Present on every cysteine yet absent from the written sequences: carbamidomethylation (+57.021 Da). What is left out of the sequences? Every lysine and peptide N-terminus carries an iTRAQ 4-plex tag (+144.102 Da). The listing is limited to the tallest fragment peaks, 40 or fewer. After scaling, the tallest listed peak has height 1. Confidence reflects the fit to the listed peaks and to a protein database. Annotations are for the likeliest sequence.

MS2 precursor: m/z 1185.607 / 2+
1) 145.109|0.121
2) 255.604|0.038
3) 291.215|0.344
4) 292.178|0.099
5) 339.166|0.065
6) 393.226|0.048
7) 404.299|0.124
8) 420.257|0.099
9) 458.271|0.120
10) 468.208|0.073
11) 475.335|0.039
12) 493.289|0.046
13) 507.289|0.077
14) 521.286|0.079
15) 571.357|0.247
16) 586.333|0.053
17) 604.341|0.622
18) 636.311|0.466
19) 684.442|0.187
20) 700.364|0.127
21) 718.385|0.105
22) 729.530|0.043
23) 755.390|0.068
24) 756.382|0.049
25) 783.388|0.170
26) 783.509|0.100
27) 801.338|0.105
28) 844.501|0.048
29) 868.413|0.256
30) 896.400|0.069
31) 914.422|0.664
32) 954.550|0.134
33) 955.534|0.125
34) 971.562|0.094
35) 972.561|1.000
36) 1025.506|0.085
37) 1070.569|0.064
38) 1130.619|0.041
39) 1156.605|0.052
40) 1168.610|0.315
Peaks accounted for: 291.215 = y1 +K, 420.257 = y2 +E, 507.289 = y3 +S, 604.341 = y4 +P, 718.385 = y5 +N, 1130.619 = y9, 292.178 = b1 +F, 393.226 = b2 +T, 521.286 = b3 +Q, 636.311 = b4 +D, 1025.506 = b7 +FLE, 586.333 = y4-H2O, 493.289 = a3, 145.109 = intact tag
Possible peptides:
  FTQDFLESQGIELNPSEK, confident
Modifications: only the fixed ones
Molecular formula: C100[13C]6H164N24[15N]2O35
Theoretical neutral mass: 2369.1994 Da
Bond coverage: 11 of 17
Protein: EF-hand domain-containing protein 1 (Efhc1, Q9D9T8)
Protein positions: 189-206
Protein's organism: Mus musculus
Order not fixed by the main ion series: F5-E7, S8-Q9, G10-L13

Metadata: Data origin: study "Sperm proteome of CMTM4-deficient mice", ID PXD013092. Origin (species): Mus musculus. Experimental condition: material: sperm; itraq mix: Cmtm4 knockout and wild type. Digest: trypsin. Instrument = Q Exactive.